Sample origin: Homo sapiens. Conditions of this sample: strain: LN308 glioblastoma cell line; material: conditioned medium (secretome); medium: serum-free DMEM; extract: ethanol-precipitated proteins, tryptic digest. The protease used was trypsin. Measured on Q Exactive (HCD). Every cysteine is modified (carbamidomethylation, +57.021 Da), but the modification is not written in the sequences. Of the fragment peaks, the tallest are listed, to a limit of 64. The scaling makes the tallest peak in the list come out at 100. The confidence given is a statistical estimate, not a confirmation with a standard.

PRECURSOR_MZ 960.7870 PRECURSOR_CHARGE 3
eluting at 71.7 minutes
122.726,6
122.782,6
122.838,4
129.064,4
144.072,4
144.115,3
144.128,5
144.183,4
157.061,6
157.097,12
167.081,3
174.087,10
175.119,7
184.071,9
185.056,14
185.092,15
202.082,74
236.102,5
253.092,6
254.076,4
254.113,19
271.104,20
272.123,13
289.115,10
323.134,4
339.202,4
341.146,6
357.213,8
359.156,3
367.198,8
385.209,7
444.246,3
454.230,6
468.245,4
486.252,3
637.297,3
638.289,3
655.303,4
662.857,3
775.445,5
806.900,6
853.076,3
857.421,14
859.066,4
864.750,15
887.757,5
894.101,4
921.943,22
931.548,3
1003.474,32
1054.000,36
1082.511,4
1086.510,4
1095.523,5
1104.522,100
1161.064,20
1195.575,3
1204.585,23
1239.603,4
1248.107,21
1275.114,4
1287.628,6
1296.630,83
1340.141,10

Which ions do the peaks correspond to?
175.119 y1, 775.445 y7, 931.548 y8, 662.857 y11 2+, 806.900 y13 2+, 857.421 y14 2+, 921.943 y15 2+, 1003.474 y16 2+, 1054.000 y17 2+, 1104.522 y18 2+, 1161.064 y19 2+, 1204.585 y20 2+, 1248.107 y21 2+, 1296.630 y22 2+, 864.750 y22 3+, 1340.141 y23 2+, 202.082 b2, 289.115 b3, 1095.523 y18-H2O 2+, 1195.575 y20-H2O 2+, 1287.628 y22-H2O 2+, 184.071 b2-H2O, 185.056 b2-NH3, 271.104 b3-H2O, 655.303 b7-H2O, 174.087 a2, 157.097 SP-CO internal, 167.081 SP-H2O internal, 185.092 SP internal, 254.113 SSP-H2O internal, 272.123 SSP internal, 359.156 SSPS internal, 385.209 PSSI internal

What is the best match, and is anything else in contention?
NSSPSSITTYETCQTYERPIAFTAR, 0.99